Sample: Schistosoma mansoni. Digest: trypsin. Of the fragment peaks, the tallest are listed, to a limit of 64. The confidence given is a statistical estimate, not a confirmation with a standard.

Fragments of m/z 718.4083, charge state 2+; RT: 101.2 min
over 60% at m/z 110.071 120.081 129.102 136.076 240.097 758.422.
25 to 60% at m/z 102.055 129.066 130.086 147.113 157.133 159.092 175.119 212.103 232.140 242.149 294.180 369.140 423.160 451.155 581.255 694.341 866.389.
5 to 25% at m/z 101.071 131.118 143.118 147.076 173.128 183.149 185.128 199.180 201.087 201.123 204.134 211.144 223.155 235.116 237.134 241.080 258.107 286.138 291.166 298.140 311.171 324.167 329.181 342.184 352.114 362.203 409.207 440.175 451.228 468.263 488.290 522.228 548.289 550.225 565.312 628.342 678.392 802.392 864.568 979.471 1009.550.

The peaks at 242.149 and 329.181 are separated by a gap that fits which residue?
The residue mass of serine (S) is 87.032, which matches the gap of 87.032.

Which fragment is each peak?
147.113	y1
204.134	y2
291.166	y3
362.203	y4
758.422	y7
242.149	b2
329.181	b3
565.312	b5
678.392	b6
129.102	y1-H2O
130.086	y1-NH3
311.171	b3-H2O
324.167	SVH internal
468.263	PLWA internal
101.071	imm(Q)
110.071	imm(H)
159.092	imm(W)

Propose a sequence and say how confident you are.
- LQSVHIPLWASGK | almost certain
Probable second peptide in the scan: EQEALGDLGDDFK [z=2] - b2 258.107, y2 294.180, y3 409.207, y5 581.255, y6 694.341, y8 866.389, y9 979.471